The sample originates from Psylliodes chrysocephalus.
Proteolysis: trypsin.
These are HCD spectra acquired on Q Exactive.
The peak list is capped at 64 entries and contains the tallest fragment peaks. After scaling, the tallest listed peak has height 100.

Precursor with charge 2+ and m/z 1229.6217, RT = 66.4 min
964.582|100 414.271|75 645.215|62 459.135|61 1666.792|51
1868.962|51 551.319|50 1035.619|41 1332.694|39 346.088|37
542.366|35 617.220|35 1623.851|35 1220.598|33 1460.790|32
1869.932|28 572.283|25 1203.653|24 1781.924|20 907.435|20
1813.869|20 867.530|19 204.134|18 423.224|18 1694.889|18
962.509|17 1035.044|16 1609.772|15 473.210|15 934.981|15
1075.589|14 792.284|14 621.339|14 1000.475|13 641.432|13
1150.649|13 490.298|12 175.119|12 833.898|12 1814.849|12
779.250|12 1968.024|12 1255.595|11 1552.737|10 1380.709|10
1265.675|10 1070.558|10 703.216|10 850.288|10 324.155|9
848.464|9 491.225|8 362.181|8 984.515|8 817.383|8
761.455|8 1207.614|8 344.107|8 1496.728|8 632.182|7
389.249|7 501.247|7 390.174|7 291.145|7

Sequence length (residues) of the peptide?
The peptide has 23 residues.

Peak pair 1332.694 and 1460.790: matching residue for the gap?
The spacing comes out at 128.096. That corresponds to lysine (K), residue mass 128.095.

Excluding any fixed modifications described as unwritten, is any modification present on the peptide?
No, none to report.

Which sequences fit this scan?
GGGFATVSSAYKEQLNNLMTTLR (99%)

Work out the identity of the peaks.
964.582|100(?) 414.271|75(?) 645.215|62(?) 459.135|61(?) 1666.792|51(?)
1868.962|51(y16) 551.319|50(?) 1035.619|41(?) 1332.694|39(y11) 346.088|37(?)
542.366|35(?) 617.220|35(?) 1623.851|35(y13) 1220.598|33(?) 1460.790|32(y12)
1869.932|28(?) 572.283|25(b7-H2O) 1203.653|24(y10) 1781.924|20(y15) 907.435|20(?)
1813.869|20(?) 867.530|19(?) 204.134|18(?) 423.224|18(?) 1694.889|18(y14)
962.509|17(y8) 1035.044|16(y18(2+)) 1609.772|15(?) 473.210|15(b6-H2O) 934.981|15(y16(2+))
1075.589|14(y9) 792.284|14(?) 621.339|14(y5) 1000.475|13(?) 641.432|13(?)
1150.649|13(?) 490.298|12(y4) 175.119|12(y1) 833.898|12(?) 1814.849|12(?)
779.250|12(?) 1968.024|12(y17) 1255.595|11(b13) 1552.737|10(?) 1380.709|10(?)
1265.675|10(?) 1070.558|10(y19(2+)) 703.216|10(?) 850.288|10(?) 324.155|9(?)
848.464|9(y7) 491.225|8(b6) 362.181|8(a5) 984.515|8(y17(2+)) 817.383|8(b10-H2O)
761.455|8(?) 1207.614|8(?) 344.107|8(?) 1496.728|8(b15) 632.182|7(?)
389.249|7(y3) 501.247|7(?) 390.174|7(b5) 291.145|7(?)

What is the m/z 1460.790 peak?
The signal at m/z 1460.790 corresponds to y12, namely the last 12 residues (KEQLNNLMTTLR), charge 1+.

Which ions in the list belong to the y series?
y1, y3, y4, y5, y7, y8, y9, y10, y11, y12, y13, y14, y15, y16, y17, y18 and y19.

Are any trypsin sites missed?
1 left uncut: after K12.